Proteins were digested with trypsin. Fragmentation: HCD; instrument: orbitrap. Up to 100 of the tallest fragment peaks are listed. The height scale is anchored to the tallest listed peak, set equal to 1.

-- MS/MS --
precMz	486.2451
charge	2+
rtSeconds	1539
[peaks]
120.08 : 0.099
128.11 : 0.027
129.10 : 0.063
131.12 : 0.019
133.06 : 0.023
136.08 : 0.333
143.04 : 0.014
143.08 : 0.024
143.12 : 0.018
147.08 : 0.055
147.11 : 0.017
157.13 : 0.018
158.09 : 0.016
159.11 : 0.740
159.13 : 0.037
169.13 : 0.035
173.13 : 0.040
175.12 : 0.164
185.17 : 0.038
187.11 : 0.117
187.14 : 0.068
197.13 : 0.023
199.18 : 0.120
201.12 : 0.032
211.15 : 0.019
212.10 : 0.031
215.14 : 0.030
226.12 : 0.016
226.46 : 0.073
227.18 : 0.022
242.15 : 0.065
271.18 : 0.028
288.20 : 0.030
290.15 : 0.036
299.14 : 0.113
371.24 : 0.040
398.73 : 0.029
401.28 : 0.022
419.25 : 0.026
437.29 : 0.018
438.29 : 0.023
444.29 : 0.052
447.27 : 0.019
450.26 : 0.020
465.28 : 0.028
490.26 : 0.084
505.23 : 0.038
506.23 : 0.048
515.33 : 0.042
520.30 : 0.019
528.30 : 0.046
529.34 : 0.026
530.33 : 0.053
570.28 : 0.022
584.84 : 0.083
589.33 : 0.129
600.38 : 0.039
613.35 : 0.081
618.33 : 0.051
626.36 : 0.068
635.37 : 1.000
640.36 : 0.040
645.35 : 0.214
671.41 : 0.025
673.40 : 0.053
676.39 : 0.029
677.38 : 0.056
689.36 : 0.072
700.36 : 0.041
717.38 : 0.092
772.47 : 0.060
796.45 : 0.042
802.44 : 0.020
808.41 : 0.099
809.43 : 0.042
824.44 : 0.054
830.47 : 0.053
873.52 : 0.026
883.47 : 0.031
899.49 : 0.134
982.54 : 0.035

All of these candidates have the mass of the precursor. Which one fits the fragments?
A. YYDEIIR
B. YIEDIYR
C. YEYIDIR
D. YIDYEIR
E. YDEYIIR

YYDEIIR, choice A. Matching b and y ions: 6 for A, 2 for B, 3 for C, 3 for D and 4 for E.

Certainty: 0.99
Fragment ions: 175.12 [y(1)], 288.20 [y(2)], 401.28 [y(3)], 530.33 [y(4)], 645.35 [y(5)], 808.41 [y(6)], 158.09 [y(1)-NH3], 271.18 [y(2)-NH3], 299.14 [a(2)], 136.08 [immonium Y]